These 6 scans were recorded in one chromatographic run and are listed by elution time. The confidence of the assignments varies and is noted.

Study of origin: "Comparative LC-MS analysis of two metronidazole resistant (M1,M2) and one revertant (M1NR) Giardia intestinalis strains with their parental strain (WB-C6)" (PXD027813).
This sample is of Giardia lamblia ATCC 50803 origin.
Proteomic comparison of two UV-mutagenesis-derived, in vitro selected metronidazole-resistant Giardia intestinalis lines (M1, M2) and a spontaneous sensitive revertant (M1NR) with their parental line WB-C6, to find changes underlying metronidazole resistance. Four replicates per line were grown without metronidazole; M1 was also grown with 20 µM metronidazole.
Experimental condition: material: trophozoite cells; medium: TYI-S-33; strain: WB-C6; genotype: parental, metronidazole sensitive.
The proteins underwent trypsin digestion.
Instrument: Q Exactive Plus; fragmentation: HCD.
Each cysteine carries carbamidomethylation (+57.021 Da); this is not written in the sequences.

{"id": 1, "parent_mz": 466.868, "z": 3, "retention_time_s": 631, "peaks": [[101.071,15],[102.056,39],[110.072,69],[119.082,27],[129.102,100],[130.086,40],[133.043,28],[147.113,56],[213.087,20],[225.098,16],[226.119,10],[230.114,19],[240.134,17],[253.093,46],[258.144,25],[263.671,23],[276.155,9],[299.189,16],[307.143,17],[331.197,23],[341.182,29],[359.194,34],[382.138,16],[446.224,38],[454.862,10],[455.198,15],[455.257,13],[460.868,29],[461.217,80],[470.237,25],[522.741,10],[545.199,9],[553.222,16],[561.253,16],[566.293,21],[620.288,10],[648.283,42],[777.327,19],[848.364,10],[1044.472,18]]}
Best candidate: DHEYPHTNEEK 0.99
Fragment assignments: 129.102 (y1-H2O), 110.072 (imm(H)), 147.113 (y1), 253.093 (b2), 130.086 (y1-NH3), 102.056 (imm(E)), 460.868 (precursor-H2O+++), 258.144 (y2-H2O), 225.098 (a2), 382.138 (b3), 553.222 (b9-H2O++), 620.288 (y5), 276.155 (y2), 545.199 (b4)

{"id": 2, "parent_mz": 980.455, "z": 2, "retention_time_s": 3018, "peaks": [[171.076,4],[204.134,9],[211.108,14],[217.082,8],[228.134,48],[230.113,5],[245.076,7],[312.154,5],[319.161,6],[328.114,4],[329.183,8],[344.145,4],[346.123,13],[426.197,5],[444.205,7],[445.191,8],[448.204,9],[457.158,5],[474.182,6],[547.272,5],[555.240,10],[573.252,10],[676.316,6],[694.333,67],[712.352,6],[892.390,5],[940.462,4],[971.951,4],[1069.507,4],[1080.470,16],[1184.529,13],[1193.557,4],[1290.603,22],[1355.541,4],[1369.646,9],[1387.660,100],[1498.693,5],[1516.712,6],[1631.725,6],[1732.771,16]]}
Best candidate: VQTDEPPLTSTDEVEDGK 0.99
Fragment assignments: 1387.660 (y13), 694.333 (y13++), 228.134 (b2), 1290.603 (y12), 1080.470 (y10), 1732.771 (y16), 211.108 (b2-NH3), 346.123 (int. TDE), 555.240 (b5-H2O), 573.252 (b5), 204.134 (y2), 1369.646 (y13-H2O), 448.204 (y4), 329.183 (b3), 217.082 (int. TD), 445.191 (int. TDEV), 245.076 (int. DE), 444.205 (b4), 676.316 (y6), 1631.725 (y15), 474.182 (int. QTDE), 1516.712 (y14), 319.161 (y3), 312.154 (b3-NH3), 230.113 (int. QT), 547.272 (y5), 892.390 (y8), 1498.693 (y14-H2O), 426.197 (b4-H2O), 344.145 (int. DEV), 1193.557 (y11), 971.951 (precursor-NH3++), 328.114 (int. TDE-H2O)

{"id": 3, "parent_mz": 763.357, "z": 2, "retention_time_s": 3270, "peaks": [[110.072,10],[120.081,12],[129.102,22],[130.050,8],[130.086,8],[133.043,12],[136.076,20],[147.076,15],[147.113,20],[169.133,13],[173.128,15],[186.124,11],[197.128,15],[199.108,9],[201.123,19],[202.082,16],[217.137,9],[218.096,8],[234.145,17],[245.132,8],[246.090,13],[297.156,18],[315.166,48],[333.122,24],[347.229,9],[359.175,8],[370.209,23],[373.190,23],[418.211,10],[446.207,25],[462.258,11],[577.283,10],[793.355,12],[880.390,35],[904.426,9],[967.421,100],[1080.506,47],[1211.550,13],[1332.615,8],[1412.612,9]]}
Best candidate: ISNMLSSTDDDISK 0.50; or ISNMISSTDDDISK 0.50
Fragment assignments for the leading candidate: 967.421 (y9), 315.166 (b3), 1080.506 (y10), 880.390 (y8), 446.207 (b4), 333.122 (int. SNM), 129.102 (y1-H2O), 147.113 (y1), 201.123 (b2), 297.156 (b3-H2O), 234.145 (y2), 202.082 (int. SN), 173.128 (a2), 246.090 (int. NM), 1211.550 (y11), 793.355 (y7), 462.258 (y4), 577.283 (y5), 418.211 (a4), 347.229 (y3), 1412.612 (y13), 217.137 (int. ML-CO), 130.086 (y1-NH3), 245.132 (int. ML), 218.096 (int. NM-CO), 359.175 (int. NML)

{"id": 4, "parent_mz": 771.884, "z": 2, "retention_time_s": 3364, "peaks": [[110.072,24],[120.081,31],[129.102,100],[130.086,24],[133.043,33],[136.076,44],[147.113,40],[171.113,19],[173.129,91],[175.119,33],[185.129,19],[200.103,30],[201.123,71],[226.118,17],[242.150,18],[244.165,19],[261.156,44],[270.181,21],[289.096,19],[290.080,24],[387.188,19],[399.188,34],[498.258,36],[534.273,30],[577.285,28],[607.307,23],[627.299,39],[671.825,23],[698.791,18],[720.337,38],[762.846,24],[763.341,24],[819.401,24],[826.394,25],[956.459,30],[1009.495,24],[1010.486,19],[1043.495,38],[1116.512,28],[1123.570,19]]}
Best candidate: SIEGLSHVADLCNK 0.99
Fragment assignments: 129.102 (y1-H2O), 173.129 (a2), 201.123 (b2), 261.156 (y2), 147.113 (y1), 720.337 (y6), 1043.495 (y9), 133.043 (imm(C(cam))), 956.459 (y8), 534.273 (y4), 110.072 (imm(H)), 1009.495 (b10), 130.086 (y1-NH3), 819.401 (y7), 607.307 (y11++), 671.825 (y12++), 171.113 (int. GL), 387.188 (b4)

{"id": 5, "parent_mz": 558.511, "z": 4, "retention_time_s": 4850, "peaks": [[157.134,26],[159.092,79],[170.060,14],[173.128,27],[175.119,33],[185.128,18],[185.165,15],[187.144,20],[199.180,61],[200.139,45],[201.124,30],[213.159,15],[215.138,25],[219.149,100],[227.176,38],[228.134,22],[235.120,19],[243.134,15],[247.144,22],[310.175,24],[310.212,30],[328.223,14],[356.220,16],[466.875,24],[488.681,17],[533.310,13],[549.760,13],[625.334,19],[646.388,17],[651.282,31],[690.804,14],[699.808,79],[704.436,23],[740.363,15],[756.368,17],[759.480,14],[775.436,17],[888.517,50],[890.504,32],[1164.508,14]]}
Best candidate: FVWTAIDPHDDGHMADLYK 0.90
Fragment assignments: 219.149 (a2), 159.092 (imm(W)), 699.808 (y12++), 651.282 (y11++), 310.175 (y2), 466.875 (y12+++), 247.144 (b2), 740.363 (y6), 1164.508 (y10), 690.804 (y12-H2O++)

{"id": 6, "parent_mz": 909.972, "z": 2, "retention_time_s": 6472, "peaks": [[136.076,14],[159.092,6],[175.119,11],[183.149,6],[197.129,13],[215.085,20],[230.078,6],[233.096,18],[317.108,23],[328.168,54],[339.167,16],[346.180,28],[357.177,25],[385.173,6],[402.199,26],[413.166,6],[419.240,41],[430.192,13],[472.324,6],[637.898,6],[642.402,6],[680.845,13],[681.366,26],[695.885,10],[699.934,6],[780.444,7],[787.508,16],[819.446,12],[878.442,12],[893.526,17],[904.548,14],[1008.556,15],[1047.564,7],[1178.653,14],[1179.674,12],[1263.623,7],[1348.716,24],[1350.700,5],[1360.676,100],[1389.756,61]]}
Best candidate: MTILPSEEVMTDLLAR 0.99
Fragment assignments: 1360.676 (y12), 328.168 (b3-H2O), 346.180 (b3), 215.085 (b2-H2O), 233.096 (b2), 680.845 (y12++), 819.446 (y7), 175.119 (y1), 1047.564 (y9), 1263.623 (y11), 472.324 (y4)